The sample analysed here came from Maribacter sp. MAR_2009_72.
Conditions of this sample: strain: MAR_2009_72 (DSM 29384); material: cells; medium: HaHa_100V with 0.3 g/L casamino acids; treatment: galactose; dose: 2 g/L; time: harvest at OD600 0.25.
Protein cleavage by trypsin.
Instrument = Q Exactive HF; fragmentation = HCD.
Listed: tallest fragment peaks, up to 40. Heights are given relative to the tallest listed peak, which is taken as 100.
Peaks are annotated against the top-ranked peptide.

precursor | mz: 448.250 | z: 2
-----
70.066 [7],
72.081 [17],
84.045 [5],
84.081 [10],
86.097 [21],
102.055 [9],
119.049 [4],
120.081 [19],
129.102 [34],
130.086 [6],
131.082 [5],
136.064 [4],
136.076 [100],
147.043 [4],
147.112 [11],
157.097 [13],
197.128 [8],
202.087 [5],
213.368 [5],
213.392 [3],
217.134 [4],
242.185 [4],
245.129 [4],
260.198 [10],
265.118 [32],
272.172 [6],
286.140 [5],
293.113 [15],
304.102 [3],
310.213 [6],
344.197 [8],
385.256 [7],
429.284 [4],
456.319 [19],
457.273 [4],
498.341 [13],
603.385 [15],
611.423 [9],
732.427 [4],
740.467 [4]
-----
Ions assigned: 70.066 [P immonium], 72.081 [V immonium], 84.045 [E-H2O immonium], 84.081 [K-NH3 immonium], 86.097 [L/I immonium], 102.055 [E immonium], 120.081 [F immonium], 129.102 [y(1)-H2O], 130.086 [y(1)-NH3], 136.076 [Y immonium], 147.112 [y(1)], 197.128 [internal PV], 217.134 [internal FP-CO], 242.185 [y(2)-H2O], 245.129 [internal FP], 260.198 [y(2)], 265.118 [a(2)], 293.113 [b(2)], 310.213 [internal PVI], 344.197 [internal FPV], 456.319 [y(4)], 603.385 [y(5)], 732.427 [y(6)]
Peptide matches:
1. YEFPVIK [98%]
Molecular formula: C45H66N8O11
Monoisotopic mass: 894.4851 Da
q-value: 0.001
Observed mass: 894.485 Da
Probable second peptide in the scan: GVEIILPR (2+), giving 157.097 [b(2)], 272.172 [y(2)], 286.140 [b(3)], 385.256 [y(3)], 498.341 [y(4)], 611.423 [y(5)], 740.467 [y(6)]